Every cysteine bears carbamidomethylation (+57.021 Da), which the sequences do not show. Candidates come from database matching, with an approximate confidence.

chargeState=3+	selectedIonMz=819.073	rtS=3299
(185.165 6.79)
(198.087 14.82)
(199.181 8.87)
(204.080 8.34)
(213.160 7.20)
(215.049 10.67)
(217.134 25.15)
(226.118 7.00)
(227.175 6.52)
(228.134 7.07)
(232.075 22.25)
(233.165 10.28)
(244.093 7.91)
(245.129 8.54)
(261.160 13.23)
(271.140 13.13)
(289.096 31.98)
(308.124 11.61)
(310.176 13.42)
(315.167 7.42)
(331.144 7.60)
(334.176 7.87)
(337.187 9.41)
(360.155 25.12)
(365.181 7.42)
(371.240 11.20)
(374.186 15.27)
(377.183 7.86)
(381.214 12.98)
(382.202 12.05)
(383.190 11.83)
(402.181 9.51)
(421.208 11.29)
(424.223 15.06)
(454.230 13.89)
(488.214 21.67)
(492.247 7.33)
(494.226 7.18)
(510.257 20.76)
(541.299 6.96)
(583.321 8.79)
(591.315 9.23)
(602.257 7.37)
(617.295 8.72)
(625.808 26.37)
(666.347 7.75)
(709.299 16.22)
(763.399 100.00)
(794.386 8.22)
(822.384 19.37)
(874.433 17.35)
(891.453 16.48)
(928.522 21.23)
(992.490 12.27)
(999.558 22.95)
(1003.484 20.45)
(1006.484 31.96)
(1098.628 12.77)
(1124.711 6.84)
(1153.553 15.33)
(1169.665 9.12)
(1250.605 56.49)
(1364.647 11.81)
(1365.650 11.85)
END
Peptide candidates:
  ACGISGYLLGVNPFDQPGVEAYK: 99%
Formula: C111H167N27O34S | Monoisotopic mass: 2454.1889 Da | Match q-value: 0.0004 | Order taken from the database: A1-C2, S5-Y7, L9-G10, G18-V19, Y22-K23
Peaks accounted for:
- int LL-CO, 199.181
- a2, 204.080
- int PF-CO, 217.134
- int QP, 226.118
- int LL, 227.175
- b2, 232.075
- int DQ, 244.093
- int PF, 245.129
- int GVN, 271.140
- b3, 289.096
- int SGY, 308.124
- y2, 310.176
- int GISG, 315.167
- int CGI, 331.144
- int GYL, 334.176
- int PFD, 360.155
- a4, 374.186
- y3, 381.214
- y7^2, 382.202
- int PGVE, 383.190
- b4, 402.181
- int ISGY, 421.208
- int PGVEA, 454.230
- int PFDQ, 488.214
- y4-H2O, 492.247
- y4, 510.257
- y5-H2O, 591.315
- y11-NH3^2, 617.295
- y11^2, 625.808
- y6, 666.347
- b7, 709.299
- y7, 763.399
- a8, 794.386
- b8, 822.384
- y8-NH3, 874.433
- y8, 891.453
- b10, 992.490
- y9, 1006.484
- y10, 1153.553
- y11, 1250.605
- y12, 1364.647
- y12 13C, 1365.650

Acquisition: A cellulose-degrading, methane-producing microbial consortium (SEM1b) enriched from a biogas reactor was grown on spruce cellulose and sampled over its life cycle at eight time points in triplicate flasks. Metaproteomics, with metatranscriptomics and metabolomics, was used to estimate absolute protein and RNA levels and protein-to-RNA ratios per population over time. Sample conditions: organism: SEM1b microbial consortium (Ruminiclostridium thermocellum, Coprothermobacter proteolyticus, Methanothermobacter thermautotrophicus and others); material: cells from culture; medium: spruce cellulose medium; time: 38 h. Protease used: trypsin. Mass spectrometer Q Exactive, fragmentation HCD.